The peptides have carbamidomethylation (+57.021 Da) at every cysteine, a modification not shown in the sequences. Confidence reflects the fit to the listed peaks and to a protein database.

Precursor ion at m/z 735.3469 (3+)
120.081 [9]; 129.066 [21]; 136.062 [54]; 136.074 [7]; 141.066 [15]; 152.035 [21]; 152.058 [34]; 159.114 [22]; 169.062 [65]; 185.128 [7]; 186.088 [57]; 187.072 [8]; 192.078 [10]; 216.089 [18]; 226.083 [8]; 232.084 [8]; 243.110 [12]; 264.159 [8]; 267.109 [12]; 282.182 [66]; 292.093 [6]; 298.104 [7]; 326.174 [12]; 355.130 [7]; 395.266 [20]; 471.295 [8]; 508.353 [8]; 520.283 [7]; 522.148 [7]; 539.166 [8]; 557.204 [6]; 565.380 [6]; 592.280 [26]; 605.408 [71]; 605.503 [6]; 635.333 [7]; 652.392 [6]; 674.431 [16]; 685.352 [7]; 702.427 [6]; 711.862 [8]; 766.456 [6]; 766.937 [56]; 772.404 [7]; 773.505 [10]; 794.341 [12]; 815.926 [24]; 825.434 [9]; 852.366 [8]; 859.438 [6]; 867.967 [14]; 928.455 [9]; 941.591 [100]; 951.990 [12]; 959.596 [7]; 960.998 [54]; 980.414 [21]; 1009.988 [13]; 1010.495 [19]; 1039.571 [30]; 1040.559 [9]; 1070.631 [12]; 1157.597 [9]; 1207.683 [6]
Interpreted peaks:
y1: 185.128
y2: 282.182
y3: 395.266
y4: 508.353
y5: 605.408
y6: 772.404
y9: 1039.571
y9²⁺: 520.283
y14²⁺: 815.926
y18²⁺: 1009.988
b2: 186.088
b3: 243.110
y6-H3PO4: 674.431
y7-H3PO4: 773.505
y9-H3PO4: 941.591
y9-H3PO4²⁺: 471.295
y10-H3PO4: 1070.631
y11-H3PO4: 1207.683
y14-H3PO4²⁺: 766.937
y16-H3PO4²⁺: 867.967
y18-H3PO4²⁺: 960.998
b2-NH3: 169.062
b3-NH3: 226.083
b4-NH3: 355.130
GE internal: 187.072
HE internal: 267.109
DPL internal: 326.174
PLDHE internal: 592.280
y18²⁺+i: 1010.495
y9+i: 1040.559
Putative IDs: {"GQGESDPLDHEPAVS(+79.97)PLLPR(+10.01)": "confident"}
PTMs: phosphorylation on S15 and a heavy SILAC label on R20; Monoisotopic mass: 2203.0186 Da; Mass error: +0.1 ppm; Intensity explained: 65%; Observed mass: 2203.019 Da; Residues the ladder does not order: G1-Q2, E4-D6, P7-E11, P12-V14

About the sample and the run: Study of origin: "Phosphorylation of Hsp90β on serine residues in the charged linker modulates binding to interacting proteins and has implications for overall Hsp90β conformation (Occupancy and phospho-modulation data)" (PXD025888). The biological material was derived from Homo sapiens. Data were collected on Orbitrap Fusion.